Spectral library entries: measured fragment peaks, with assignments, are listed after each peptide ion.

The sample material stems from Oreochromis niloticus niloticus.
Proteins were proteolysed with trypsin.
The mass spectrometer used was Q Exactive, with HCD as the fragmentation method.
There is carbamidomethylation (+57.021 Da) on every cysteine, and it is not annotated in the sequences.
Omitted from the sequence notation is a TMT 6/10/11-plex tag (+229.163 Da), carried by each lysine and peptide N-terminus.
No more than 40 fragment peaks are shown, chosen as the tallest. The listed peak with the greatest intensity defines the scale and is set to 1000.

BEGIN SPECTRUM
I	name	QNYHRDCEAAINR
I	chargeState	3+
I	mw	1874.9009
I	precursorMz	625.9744
"m/e","rel. int.","label"
"110.071","615","Imm-H"
"112.087","149","Imm-R-NH3"
"116.071","77",""
"138.055","83",""
"167.055","102",""
"175.119","610","y1"
"208.803","74",""
"230.169","396","intact tag"
"239.094","463",""
"240.094","84",""
"241.092","91",""
"248.180","1000",""
"272.135","155","y2-NH3"
"299.061","73",""
"300.062","76",""
"358.228","120","b1"
"374.253","73",""
"443.739","109",""
"468.880","80",""
"472.272","81","b2"
"495.551","80",""
"544.317","99","y5"
"571.327","73",""
"607.344","93","a3"
"620.298","294","precursor-NH3³⁺"
"635.335","125","b3"
"667.301","137",""
"694.057","74",""
"702.319","101","b9²⁺"
"723.839","104",""
"737.838","119","b10²⁺"
"738.337","244",""
"759.845","84","y12²⁺"
"833.389","110","y7"
"851.885","91",""
"859.893","147",""
"860.395","338",""
"932.396","105",""
"948.416","148","y8"
"1256.107","80",""
END SPECTRUM
Probability correct: 0.99

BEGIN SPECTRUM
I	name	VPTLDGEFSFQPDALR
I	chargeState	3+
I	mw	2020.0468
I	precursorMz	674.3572
"m/e","rel. int.","label"
"101.071","78","Imm-Q"
"102.055","133","Imm-E"
"103.055","63",""
"110.071","298",""
"120.081","1000","Imm-F"
"175.119","154","y1"
"187.071","73","internal-GE"
"207.113","111","internal-FS-CO"
"230.170","379","intact tag"
"235.107","52","internal-FS"
"248.180","389",""
"276.134","42","internal-FQ"
"284.124","59","internal-PDA"
"301.243","89","a1"
"329.238","247","b1"
"359.240","202","y3"
"376.275","116",""
"377.238","61",""
"433.297","149",""
"490.322","45",""
"509.328","46","b3-H2O"
"527.339","120","b3"
"546.381","98",""
"571.320","298","y5"
"640.422","57","b4"
"653.881","68",""
"699.379","71","y6"
"703.917","44",""
"732.424","45",""
"738.935","44",""
"755.450","100","b5"
"803.452","72",""
"803.957","86",""
"812.471","90","b6"
"846.446","84","y7"
"933.065","48",""
"933.476","104","y8"
"933.565","69",""
"941.513","168","b7"
"1080.547","45","y9"
END SPECTRUM
Probability correct: 0.99

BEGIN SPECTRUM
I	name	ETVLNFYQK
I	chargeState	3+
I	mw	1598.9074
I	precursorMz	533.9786
"m/e","rel. int.","label"
"101.071","65","Imm-Q"
"102.056","58","Imm-E"
"103.055","54",""
"120.081","1000","Imm-F"
"136.076","505","Imm-Y"
"169.134","277",""
"197.129","109",""
"230.171","398","intact tag"
"234.124","52",""
"284.125","94",""
"337.226","111",""
"358.230","73",""
"359.213","62","b1"
"376.276","769","y1"
"414.292","162",""
"433.298","108",""
"459.278","97",""
"460.260","132","b2"
"475.345","58",""
"477.325","402",""
"487.308","134","y2-NH3"
"489.361","94",""
"504.335","381","y2"
"527.377","332",""
"530.351","66",""
"531.333","58","a3"
"559.330","323","b3"
"572.362","91",""
"576.393","124",""
"603.404","195",""
"667.399","137","y3"
"672.413","181","b4"
"673.451","327",""
"701.405","492",""
"786.456","319","b5"
"810.494","61",""
"814.489","307",""
"879.517","56",""
"897.528","49",""
"933.527","55","b6"
END SPECTRUM
Probability correct: 0.99

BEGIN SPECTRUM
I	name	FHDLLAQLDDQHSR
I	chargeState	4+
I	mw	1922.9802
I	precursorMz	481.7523
"m/e","rel. int.","label"
"101.071","183","Imm-Q"
"110.071","847","Imm-H"
"120.081","88","Imm-F"
"157.097","160",""
"175.119","152","y1"
"183.076","85",""
"185.092","111",""
"200.102","137","internal-AQ"
"201.123","102",""
"230.170","583","intact tag"
"243.655","506",""
"248.180","1000",""
"257.652","377","b2²⁺"
"262.151","232","y2"
"279.173","116",""
"301.243","94",""
"315.165","833","b3²⁺"
"329.238","227",""
"349.243","92","a1"
"357.710","137",""
"371.707","260","b4²⁺"
"376.275","282",""
"377.238","236","b1"
"399.209","155","y3"
"433.297","119",""
"442.322","192",""
"458.784","107",""
"510.241","108","y4-NH3"
"514.298","113","b2"
"515.327","285",""
"527.268","165","y4"
"557.349","453",""
"571.868","400",""
"629.324","392","b3"
"642.295","129","y5"
"671.392","462",""
"742.407","98","b4"
"757.322","159","y6"
"782.472","91",""
"870.406","137","y7"
END SPECTRUM
Probability correct: 0.99

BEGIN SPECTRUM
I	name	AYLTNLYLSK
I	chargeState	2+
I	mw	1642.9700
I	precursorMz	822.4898
"m/e","rel. int.","label"
"102.055","40",""
"110.071","190",""
"120.081","113",""
"136.076","179","Imm-Y"
"173.150","42",""
"175.119","87",""
"175.156","52",""
"176.160","64",""
"186.153","52",""
"188.160","99",""
"197.129","38",""
"230.170","1000","intact tag"
"248.180","275",""
"273.212","167","a1"
"301.207","343","b1"
"376.275","290","y1"
"400.275","99",""
"436.276","78","a2"
"463.308","192","y2"
"464.271","222","b2"
"473.328","287",""
"544.365","52",""
"547.345","66",""
"549.358","61","a3"
"576.391","129","y3"
"577.356","133","b3"
"678.402","65","b4"
"739.455","126","y4"
"792.448","110","b5"
"813.973","40","precursor-NH3²⁺"
"852.540","65","y5"
"905.529","120","b6"
"966.580","54","y6"
"1007.484","41",""
"1067.630","78","y7"
"1068.591","85","b7"
"1181.682","48","b8"
"1486.850","72",""
"1487.850","72",""
"1488.858","82",""
END SPECTRUM
Probability correct: 0.99

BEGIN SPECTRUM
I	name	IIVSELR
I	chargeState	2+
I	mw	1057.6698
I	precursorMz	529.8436
"m/e","rel. int.","label"
"102.055","136","Imm-E"
"110.072","81",""
"112.087","107","Imm-R-NH3"
"115.087","55",""
"116.071","111",""
"120.081","59",""
"156.113","92",""
"158.093","238","y1-NH3"
"173.150","53",""
"175.119","873","y1"
"188.160","65",""
"217.082","52","internal-SE"
"230.170","850","intact tag"
"271.177","197","y2-NH3"
"288.203","1000","y2"
"315.260","255","a1"
"343.255","428","b1"
"376.276","143",""
"441.784","71",""
"456.339","295","b2"
"458.282","57",""
"488.268","108",""
"489.361","50",""
"490.298","47",""
"555.408","213","b3"
"571.367","90",""
"601.353","74",""
"603.348","72","y5"
"624.429","86","b4-H2O"
"642.440","216","b4"
"716.431","220","y6"
"740.394","47",""
"743.487","105","a5"
"753.473","92","b5-H2O"
"771.483","389","b5"
"829.515","73",""
"900.551","93",""
"901.546","260",""
"902.549","263",""
"903.559","292",""
END SPECTRUM
Probability correct: 0.99